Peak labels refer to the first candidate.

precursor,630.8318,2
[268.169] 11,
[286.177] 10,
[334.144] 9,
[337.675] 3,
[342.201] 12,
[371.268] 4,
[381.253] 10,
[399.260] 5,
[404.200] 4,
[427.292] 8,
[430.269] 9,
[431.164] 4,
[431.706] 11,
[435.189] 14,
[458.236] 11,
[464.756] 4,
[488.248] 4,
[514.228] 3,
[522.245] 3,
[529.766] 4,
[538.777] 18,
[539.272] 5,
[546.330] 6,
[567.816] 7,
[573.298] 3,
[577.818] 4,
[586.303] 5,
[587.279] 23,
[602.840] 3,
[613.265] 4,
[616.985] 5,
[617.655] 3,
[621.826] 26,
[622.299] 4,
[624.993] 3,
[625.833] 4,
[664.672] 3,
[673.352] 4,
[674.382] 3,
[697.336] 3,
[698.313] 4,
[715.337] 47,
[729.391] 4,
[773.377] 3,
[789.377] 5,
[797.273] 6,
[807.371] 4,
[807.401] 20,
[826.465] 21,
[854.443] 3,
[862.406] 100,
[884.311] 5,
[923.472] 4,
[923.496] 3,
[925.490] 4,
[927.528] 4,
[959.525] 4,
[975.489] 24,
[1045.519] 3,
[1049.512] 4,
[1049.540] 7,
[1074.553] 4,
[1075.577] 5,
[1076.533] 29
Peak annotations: y4+ 458.236; y5+ 587.279; y6+ 715.337; y7+ 862.406; y7++ 431.706; y8+ 975.489; y8++ 488.248; y9+ 1076.533; y9++ 538.777; b3+ 286.177; b4+ 399.260; b5+ 546.330; b6+ 674.382; b8+ 959.525; b9+ 1074.553; b10++ 586.303; y6-H2O+ 697.336; y6-NH3+ 698.313; y9-H2O++ 529.766; b3-H2O+ 268.169; b4-H2O+ 381.253; a4+ 371.268; precursor-H2O++ 621.826
Leading candidate: AITIFQERDPA (confident, 99%)
Modified residues: none
Chemical formula: C56H89N15O18
Calculated monoisotopic mass: 1259.6510 Da
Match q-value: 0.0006
Residues whose order the peaks leave open: A1-I2

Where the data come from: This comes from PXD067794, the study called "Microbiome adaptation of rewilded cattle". The sample was sourced from Bos taurus. The study examines the gut microbiome of a herd of rewilded cattle foraging on forest plants, grasses and seaweeds, using metagenomics, metaproteomics and plant DNA sequencing. Faecal samples from one collection period were analysed by metaproteomics to see which forages are digested and how microbial functions look. Recorded for this sample: material: feces; setting: rewilded free-ranging herd, forest and coastal foraging; extract: microbial cell protein, in-gel tryptic digest. Enzyme used for proteolysis: trypsin. What were the spectra measured on? timsTOF Pro.